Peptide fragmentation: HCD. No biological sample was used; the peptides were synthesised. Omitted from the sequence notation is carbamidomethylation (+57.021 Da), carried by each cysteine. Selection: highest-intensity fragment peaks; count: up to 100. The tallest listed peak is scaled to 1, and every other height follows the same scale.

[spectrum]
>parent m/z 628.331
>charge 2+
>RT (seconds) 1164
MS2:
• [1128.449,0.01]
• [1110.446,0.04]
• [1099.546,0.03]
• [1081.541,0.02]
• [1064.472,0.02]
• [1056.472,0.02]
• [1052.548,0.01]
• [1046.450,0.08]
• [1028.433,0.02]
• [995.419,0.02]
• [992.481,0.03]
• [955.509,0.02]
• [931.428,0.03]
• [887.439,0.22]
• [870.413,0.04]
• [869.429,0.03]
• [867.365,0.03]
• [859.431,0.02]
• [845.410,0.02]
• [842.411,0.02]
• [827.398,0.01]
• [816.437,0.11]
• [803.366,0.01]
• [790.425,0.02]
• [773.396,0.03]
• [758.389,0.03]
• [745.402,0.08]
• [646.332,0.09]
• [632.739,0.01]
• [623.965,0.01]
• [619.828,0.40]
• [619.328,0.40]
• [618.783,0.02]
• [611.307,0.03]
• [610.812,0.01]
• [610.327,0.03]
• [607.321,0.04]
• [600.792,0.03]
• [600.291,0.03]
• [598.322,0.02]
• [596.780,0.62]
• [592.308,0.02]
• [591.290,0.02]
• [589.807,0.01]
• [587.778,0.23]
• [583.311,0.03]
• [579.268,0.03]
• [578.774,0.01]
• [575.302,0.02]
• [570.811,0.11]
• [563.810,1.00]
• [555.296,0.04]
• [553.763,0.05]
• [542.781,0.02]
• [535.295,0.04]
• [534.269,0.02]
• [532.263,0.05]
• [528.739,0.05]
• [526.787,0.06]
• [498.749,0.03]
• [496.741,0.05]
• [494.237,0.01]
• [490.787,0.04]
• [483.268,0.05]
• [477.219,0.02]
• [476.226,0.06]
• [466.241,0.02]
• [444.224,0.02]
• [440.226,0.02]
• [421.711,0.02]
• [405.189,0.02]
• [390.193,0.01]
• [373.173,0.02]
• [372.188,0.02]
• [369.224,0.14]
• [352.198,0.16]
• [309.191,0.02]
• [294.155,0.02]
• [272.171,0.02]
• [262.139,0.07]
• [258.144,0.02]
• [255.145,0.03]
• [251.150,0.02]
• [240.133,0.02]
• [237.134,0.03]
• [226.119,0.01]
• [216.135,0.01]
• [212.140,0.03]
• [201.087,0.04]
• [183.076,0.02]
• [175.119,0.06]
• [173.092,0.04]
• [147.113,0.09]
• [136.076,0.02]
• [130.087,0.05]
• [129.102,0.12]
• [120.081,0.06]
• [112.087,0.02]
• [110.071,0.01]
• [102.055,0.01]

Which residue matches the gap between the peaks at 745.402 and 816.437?
Gap 71.035: alanine (A), residue mass 71.037.

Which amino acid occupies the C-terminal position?
R, arginine.

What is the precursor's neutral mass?
1254.647 Da, obtained as 2 × (m/z − 1.00728).

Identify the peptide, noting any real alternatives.
EGPRAVYNPPR (0.99)

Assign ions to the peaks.
y1 = 175.119, y2 = 272.171, y3 = 369.224, y4 = 483.268, y5 = 646.332, y6 = 745.402, y7 = 816.437, y9++ = 535.295, y10++ = 563.810, b4 = 440.226, b6 = 610.327, b7 = 773.396, b8 = 887.439, b8++ = 444.224, b10 = 1081.541, y2-NH3 = 255.145, y3-NH3 = 352.198, y4-NH3 = 466.241, y8-NH3 = 955.509, y9-NH3++ = 526.787, y10-NH3++ = 555.296, b5-NH3 = 494.237, b8-H2O = 869.429, b8-NH3 = 870.413, a1 = 102.055, parent-H2O++ = 619.328, immonium R-NH3 = 112.087, immonium Y = 136.076, parent-H2O++ isotope = 619.828

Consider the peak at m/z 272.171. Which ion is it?
m/z 272.171 represents y2, namely the last 2 residues (PR), charge 1+.

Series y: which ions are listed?
y1, y2, y3, y4, y5, y6, y7, y9 and y10.

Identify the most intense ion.
m/z 563.810 = y10++; the last 10 residues (GPRAVYNPPR), charge 2+.

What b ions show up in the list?
b4, b6, b7, b8 and b10.